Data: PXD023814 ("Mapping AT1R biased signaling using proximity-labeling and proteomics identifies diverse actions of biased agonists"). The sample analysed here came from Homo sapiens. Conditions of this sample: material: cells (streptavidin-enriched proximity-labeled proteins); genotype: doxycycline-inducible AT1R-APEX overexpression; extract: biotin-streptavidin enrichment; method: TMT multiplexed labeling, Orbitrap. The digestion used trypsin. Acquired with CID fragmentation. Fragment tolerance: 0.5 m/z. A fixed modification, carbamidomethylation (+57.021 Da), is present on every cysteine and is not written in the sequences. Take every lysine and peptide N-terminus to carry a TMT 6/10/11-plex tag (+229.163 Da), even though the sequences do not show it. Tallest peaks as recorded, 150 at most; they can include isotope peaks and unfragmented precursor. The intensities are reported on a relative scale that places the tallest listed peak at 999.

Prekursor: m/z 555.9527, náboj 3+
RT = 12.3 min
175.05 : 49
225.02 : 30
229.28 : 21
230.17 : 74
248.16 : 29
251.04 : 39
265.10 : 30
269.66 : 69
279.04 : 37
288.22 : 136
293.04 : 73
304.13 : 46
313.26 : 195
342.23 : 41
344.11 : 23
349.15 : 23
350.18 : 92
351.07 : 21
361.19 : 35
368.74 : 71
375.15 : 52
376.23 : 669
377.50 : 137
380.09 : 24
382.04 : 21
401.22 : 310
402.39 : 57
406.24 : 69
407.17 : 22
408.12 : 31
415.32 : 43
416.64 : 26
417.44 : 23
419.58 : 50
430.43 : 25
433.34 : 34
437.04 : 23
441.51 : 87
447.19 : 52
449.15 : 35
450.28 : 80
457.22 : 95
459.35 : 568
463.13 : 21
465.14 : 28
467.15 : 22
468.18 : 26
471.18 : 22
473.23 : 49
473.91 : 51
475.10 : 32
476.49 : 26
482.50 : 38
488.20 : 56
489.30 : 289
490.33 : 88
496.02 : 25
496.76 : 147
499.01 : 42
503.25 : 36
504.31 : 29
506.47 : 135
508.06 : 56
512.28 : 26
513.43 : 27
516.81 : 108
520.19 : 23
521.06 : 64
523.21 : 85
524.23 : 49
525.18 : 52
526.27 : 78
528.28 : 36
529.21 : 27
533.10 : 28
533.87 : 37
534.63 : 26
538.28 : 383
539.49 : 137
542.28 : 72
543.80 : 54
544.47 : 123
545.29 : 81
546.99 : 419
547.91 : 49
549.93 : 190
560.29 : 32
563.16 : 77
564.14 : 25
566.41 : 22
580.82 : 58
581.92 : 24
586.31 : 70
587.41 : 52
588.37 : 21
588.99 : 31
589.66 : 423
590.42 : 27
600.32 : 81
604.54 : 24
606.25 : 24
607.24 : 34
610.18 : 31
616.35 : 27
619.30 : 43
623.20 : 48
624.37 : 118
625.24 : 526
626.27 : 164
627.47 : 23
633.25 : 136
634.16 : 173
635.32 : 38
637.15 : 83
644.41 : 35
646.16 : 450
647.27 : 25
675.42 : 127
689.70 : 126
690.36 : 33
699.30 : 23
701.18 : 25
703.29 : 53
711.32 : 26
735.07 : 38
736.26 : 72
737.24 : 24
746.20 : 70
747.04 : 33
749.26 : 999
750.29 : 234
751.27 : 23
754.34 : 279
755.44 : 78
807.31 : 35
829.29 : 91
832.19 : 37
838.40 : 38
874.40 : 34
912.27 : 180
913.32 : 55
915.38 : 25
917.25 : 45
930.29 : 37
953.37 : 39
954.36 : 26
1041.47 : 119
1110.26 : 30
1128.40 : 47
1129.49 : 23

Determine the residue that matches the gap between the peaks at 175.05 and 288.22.
Observed difference: 113.17. Matching residue: leucine or isoleucine (L/I). Residue mass: 113.08.

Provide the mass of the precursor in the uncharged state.
1664.836 Da. Working: subtract the proton mass 1.00728 from the m/z, then multiply by 3.

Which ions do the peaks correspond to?
y1: 175.05
y2: 288.22
y5++: 313.26
y3: 401.22
y3 isotope: 402.39
y7++: 459.35
y8++: 516.81
y4: 538.28
parent-H2O+++: 549.93
b3: 563.16
b3 isotope: 564.14
b9-H2O++: 624.37
y5: 625.24
y5 isotope: 626.27
b9++: 633.25
b4: 634.16
b4 isotope: 635.32
b10++: 689.70
b5: 749.26
b5 isotope: 750.29
y6: 754.34
y6 isotope: 755.44
b6: 912.27
b6 isotope: 913.32
b7: 1041.47
b8: 1128.40
b8 isotope: 1129.49

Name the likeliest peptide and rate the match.
FEGADYESHLLR
Conf.: firm

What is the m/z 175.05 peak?
The ion at m/z 175.05 is y1, corresponding to the last residue (R), charge 1+.

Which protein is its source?
Afadin (AFDN, P55196), residues 981 to 992.